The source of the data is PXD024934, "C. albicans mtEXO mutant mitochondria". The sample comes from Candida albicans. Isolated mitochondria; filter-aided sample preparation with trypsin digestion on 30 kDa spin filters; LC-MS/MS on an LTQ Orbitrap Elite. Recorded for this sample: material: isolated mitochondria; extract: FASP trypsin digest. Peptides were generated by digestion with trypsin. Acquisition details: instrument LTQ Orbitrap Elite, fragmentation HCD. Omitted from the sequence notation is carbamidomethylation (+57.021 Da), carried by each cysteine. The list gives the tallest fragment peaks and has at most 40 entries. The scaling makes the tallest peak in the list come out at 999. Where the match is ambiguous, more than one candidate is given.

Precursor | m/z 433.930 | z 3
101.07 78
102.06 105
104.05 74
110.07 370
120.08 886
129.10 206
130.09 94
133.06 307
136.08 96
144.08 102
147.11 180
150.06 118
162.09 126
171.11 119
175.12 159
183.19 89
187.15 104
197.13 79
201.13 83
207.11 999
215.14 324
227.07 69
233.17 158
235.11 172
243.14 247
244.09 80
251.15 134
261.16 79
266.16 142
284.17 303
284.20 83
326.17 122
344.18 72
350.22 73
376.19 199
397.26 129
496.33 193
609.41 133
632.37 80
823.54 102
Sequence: SFLETLIVLHK (prob. 0.99)
Modified residues: none; Theoretical neutral mass: 1298.7598 Da; Matched intensity: 73%; Source protein: Phosphoribosylformylglycinamidine synthase (ADE6, Q59MZ5); Residues the ladder does not order: S1-F2, L3-E4, T5-L6
Peak identities:
101.07 78 ?
102.06 105 Imm-E
104.05 74 ?
110.07 370 Imm-H
120.08 886 Imm-F
129.10 206 y1-H2O
130.09 94 y1-NH3
133.06 307 ?
136.08 96 ?
144.08 102 ?
147.11 180 y1
150.06 118 ?
162.09 126 ?
171.11 119 ?
175.12 159 ?
183.19 89 ?
187.15 104 int. TL-CO
197.13 79 int. TL-H2O
201.13 83 ?
207.11 999 a2
215.14 324 int. TL
227.07 69 ?
233.17 158 int. FL-CO
235.11 172 b2
243.14 247 int. LE
244.09 80 ?
251.15 134 int. LH
261.16 79 int. FL
266.16 142 y2-H2O
284.17 303 y2
284.20 83 ?
326.17 122 int. LET-H2O
344.18 72 int. LET
350.22 73 ?
376.19 199 ?
397.26 129 y3
496.33 193 y4
609.41 133 y5
632.37 80 ?
823.54 102 y7